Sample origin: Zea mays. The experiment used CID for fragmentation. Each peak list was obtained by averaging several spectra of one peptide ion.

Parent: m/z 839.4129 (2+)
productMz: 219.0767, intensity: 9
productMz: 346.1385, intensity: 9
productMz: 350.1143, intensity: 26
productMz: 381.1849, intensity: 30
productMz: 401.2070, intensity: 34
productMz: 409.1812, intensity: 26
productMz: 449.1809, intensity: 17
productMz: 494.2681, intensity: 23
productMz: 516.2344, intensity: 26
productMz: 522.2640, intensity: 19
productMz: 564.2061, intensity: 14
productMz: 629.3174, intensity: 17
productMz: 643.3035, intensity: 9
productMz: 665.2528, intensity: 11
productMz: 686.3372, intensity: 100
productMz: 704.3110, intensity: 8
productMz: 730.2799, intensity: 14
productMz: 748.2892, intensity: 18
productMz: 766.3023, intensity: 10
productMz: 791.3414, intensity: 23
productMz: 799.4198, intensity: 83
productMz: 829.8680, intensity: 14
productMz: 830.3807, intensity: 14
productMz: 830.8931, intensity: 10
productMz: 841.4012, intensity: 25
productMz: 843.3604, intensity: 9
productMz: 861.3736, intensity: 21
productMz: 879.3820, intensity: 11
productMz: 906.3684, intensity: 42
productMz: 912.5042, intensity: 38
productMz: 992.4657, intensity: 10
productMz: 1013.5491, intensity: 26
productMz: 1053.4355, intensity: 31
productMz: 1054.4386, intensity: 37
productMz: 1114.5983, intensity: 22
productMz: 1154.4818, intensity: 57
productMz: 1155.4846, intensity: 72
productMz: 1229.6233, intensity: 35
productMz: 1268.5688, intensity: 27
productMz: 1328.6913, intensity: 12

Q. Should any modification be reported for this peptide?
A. The answer is no.

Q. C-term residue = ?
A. Arginine, R.

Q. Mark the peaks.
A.
b(2): 219.08
MVD internal: 346.14
b(3): 350.11
y(3): 401.21
b(4): 449.18
y(4): 516.23
b(5): 564.21
y(5): 629.32
b(6): 665.25
y(6): 686.34
b(7)-H2O: 748.29
b(7): 766.30
y(7): 799.42
parent-NH3++: 830.89
b(8)-H2O: 861.37
b(8): 879.38
y(8): 912.50
b(9): 992.47
y(9): 1013.55
y(10): 1114.60
y(11): 1229.62
y(12): 1328.69

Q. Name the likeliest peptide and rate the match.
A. SMMVDTTILGLDPER
Certainty: firm
Other candidates: none

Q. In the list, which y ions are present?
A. y3, y4, y5, y6, y7, y8, y9, y10, y11 and y12.

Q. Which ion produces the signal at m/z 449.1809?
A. m/z 449.1809 is assigned as b(4), that is, the first 4 residues (SMMV), charge 1+.

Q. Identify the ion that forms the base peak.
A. The peak at m/z 686.3372 is y(6): the last 6 residues (GLDPER), charge 1+.

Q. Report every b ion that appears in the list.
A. b2, b3, b4, b5, b6, b7, b8 and b9.